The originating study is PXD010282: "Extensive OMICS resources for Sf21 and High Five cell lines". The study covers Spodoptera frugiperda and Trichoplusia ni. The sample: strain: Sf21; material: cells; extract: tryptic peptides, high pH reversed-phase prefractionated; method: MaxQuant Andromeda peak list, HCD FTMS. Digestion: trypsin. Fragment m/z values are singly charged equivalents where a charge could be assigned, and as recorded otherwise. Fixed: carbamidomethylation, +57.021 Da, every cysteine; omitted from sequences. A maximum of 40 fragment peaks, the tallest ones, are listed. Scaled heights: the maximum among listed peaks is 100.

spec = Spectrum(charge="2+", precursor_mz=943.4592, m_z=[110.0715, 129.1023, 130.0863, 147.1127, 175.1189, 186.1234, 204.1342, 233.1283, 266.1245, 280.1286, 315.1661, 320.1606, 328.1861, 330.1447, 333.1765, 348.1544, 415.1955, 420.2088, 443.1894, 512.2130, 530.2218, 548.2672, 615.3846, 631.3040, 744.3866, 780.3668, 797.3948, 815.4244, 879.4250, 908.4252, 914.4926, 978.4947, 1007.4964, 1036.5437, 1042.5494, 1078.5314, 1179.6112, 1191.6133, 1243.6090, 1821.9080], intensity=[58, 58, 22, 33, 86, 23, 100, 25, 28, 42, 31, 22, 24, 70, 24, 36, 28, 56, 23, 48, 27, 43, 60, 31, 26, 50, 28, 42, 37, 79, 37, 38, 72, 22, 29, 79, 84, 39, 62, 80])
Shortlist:
#1 (pyro)-QAPYSIHQVALM(ox)GASEGK (99%)
Chemical formula: C82H128N22O27S
Calculated monoisotopic mass: 1884.9040 Da
Share of listed intensity explained: 81%
Bonds covered: 14 of 17
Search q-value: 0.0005
Precursor neutral mass: 1884.904 Da
Assigned peaks: immonium H at 110.0715 | y1-H2O at 129.1023 | y1-NH3 at 130.0863 | y1 at 147.1127 | y2-H2O at 186.1234 | y2 at 204.1342 | int. HQ at 266.1245 | b3 at 280.1286 | y3-H2O at 315.1661 | int. PYS-H2O at 330.1447 | y3 at 333.1765 | int. PYS at 348.1544 | a4 at 415.1955 | y4 at 420.2088 | b4 at 443.1894 | b5-H2O at 512.2130 | b5 at 530.2218 | y6 at 548.2672 | y7-CH4SO at 631.3040 | y8-CH4SO at 744.3866 | b7 at 780.3668 | y9-CH4SO at 815.4244 | y9 at 879.4250 | b8 at 908.4252 | y10-CH4SO at 914.4926 | y10 at 978.4947 | b9 at 1007.4964 | y11-CH4SO at 1042.5494 | b10 at 1078.5314 | y12-CH4SO at 1179.6112 | b11 at 1191.6133 | y12 at 1243.6090